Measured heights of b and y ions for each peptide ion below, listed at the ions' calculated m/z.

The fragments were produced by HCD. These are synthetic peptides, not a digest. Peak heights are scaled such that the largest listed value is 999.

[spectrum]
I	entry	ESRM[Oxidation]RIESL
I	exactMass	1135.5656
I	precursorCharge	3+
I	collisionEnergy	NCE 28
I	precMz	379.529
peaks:
132.102  595 [y1]
219.134  153 [y2]
338.663  135 [b5++]
395.205  104 [b6++]
459.727  999 [b7++]
503.243  926 [b8++]

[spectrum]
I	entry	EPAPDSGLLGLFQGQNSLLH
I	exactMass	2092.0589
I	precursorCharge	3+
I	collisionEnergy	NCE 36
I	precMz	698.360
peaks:
156.077  999 [y1]
269.161  707 [y2]
382.245  164 [y3]
469.277  210 [y4]
583.320  420 [y5]
654.273  128 [b7]
767.357  418 [b8]
768.400  756 [y7]
880.441  205 [b9]
937.463  424 [b10]
1043.527  176 [y9]
1050.547  320 [b11]

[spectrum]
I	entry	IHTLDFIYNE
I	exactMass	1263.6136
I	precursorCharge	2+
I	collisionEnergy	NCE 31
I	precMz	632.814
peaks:
148.060  236 [y1]
251.150  264 [b2]
262.103  540 [y2]
352.198  150 [b3]
364.192  10 [b6++]
420.734  15 [b7++]
425.167  127 [y3]
465.282  40 [b4]
580.309  264 [b5]
727.377  999 [b6]
840.461  666 [b7]
1003.525  144 [b8]
1117.568  21 [b9]

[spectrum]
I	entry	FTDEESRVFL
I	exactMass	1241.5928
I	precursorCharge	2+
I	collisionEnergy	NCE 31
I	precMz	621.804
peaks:
132.102  46 [y1]
249.123  188 [b2]
279.170  98 [y2]
364.150  52 [b3]
433.188  61 [b7++]
482.722  25 [b8++]
493.193  18 [b4]
534.340  48 [y4]
556.256  8 [b9++]
621.372  320 [y5]
750.414  308 [y6]
865.369  143 [b7]
879.457  363 [y7]
964.437  143 [b8]
994.484  999 [y8]
1095.532  346 [y9]
1111.505  31 [b9]

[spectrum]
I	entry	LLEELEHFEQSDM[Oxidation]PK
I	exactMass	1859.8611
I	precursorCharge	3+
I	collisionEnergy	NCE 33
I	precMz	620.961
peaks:
147.113  168 [y1]
227.175  601 [b2]
244.166  595 [y2]
356.218  60 [b3]
391.201  182 [y3]
485.261  57 [b4]
506.228  117 [y4]
567.748  489 [y9++]
593.260  190 [y5]
632.269  131 [y10++]
688.811  231 [y11++]
721.319  201 [y6]
753.332  259 [y12++]
809.359  365 [b13++]
817.854  999 [y13++]
850.361  239 [y7]
864.446  71 [b7]
874.396  522 [y14++]
997.430  275 [y8]
1134.488  146 [y9]

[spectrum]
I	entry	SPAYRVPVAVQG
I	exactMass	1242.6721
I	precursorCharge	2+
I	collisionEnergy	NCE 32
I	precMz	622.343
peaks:
185.092  58 [b2]
204.098  287 [y2]
256.129  58 [b3]
303.166  54 [y3]
337.685  48 [b6++]
386.211  87 [b7++]
435.745  146 [b8++]
471.264  272 [b9++]
520.798  49 [b10++]
570.325  35 [y6]
575.294  53 [b5]
674.362  149 [b6]
870.483  259 [b8]
941.520  999 [b9]
988.557  40 [y9]
1040.589  800 [b10]
1059.595  59 [y10]

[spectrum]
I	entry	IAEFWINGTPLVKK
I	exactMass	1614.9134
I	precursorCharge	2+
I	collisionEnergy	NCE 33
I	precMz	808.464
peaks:
147.113  541 [y1]
185.128  917 [b2]
275.208  625 [y2]
314.171  856 [b3]
374.276  204 [y3]
461.239  252 [b4]
584.413  684 [y5]
647.319  295 [b5]
651.882  148 [y11++]
716.403  144 [y12++]
742.482  195 [y7]
856.525  958 [y8]
969.609  999 [y9]
1155.688  635 [y10]
1302.757  255 [y11]

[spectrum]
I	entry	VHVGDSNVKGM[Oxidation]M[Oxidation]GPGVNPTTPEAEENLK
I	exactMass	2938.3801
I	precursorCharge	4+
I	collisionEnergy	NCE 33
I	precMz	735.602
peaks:
147.113  123 [y1]
237.135  997 [b2]
260.197  55 [y2]
298.145  76 [b6++]
336.203  390 [b3]
355.167  26 [b7++]
374.240  117 [y3]
380.854  24 [b11+++]
429.866  67 [b12+++]
448.873  81 [b13+++]
465.232  664 [y8++]
497.259  31 [b10++]
500.231  32 [b15+++]
503.282  95 [y4]
508.251  64 [b5]
515.756  108 [y9++]
566.280  31 [y10++]
570.777  43 [b11++]
571.268  52 [b17+++]
595.283  39 [b6]
614.806  89 [y11++]
632.325  125 [y5]
644.295  82 [b12++]
672.805  120 [b13++]
703.362  330 [y6]
709.326  164 [b7]
711.338  41 [y20+++]
749.842  164 [b15++]
799.377  220 [b16++]
808.395  179 [b8]
832.405  190 [y7]
856.398  402 [b17++]
929.457  999 [y8]
1002.456  78 [y19++]
1030.505  255 [y9]
1131.553  57 [y10]
1228.606  63 [y11]

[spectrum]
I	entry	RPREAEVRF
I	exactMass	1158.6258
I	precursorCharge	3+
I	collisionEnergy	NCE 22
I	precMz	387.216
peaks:
166.086  156 [y1]
205.635  232 [b3++]
254.161  170 [b2]
270.156  253 [b4++]
370.196  999 [b6++]
419.730  210 [b7++]
421.256  964 [y3]
453.743  233 [y7++]
502.270  816 [y8++]
550.298  449 [y4]
621.336  297 [y5]
750.378  151 [y6]

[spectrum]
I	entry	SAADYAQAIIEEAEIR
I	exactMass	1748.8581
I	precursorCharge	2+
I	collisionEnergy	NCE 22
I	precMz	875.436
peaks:
159.076  72 [b2]
175.119  218 [y1]
288.203  126 [y2]
345.140  275 [b4]
417.246  199 [y3]
488.283  197 [y4]
508.204  282 [b5]
579.241  351 [b6]
617.325  245 [y5]
707.299  328 [b7]
746.368  598 [y6]
778.337  356 [b8]
859.452  999 [y7]
891.421  434 [b9]
972.536  710 [y8]
1004.505  268 [b10]
1043.573  647 [y9]
1171.632  479 [y10]
1242.669  390 [y11]

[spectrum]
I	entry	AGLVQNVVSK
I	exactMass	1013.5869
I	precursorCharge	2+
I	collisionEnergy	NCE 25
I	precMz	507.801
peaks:
129.066  31 [b2]
147.113  57 [y1]
234.145  246 [y2]
242.150  602 [b3]
333.213  135 [y3]
337.695  21 [y6++]
341.218  205 [b4]
387.229  215 [y7++]
432.282  55 [y4]
443.771  219 [y8++]
469.277  42 [b5]
472.282  71 [y9++]
546.325  268 [y5]
583.320  16 [b6]
674.383  999 [y6]
682.388  46 [b7]
773.452  650 [y7]
781.457  44 [b8]
868.489  13 [b9]
886.536  47 [y8]
943.557  43 [y9]

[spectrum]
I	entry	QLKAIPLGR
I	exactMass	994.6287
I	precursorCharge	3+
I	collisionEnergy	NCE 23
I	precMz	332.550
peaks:
175.119  41 [y1]
221.642  870 [y4++]
232.140  214 [y2]
242.150  19 [b2]
277.687  12 [b5++]
326.213  23 [b6++]
345.224  365 [y3]
370.245  17 [b3]
441.282  160 [b4]
442.277  999 [y4]
554.366  144 [b5]
555.361  56 [y5]
626.398  28 [y6]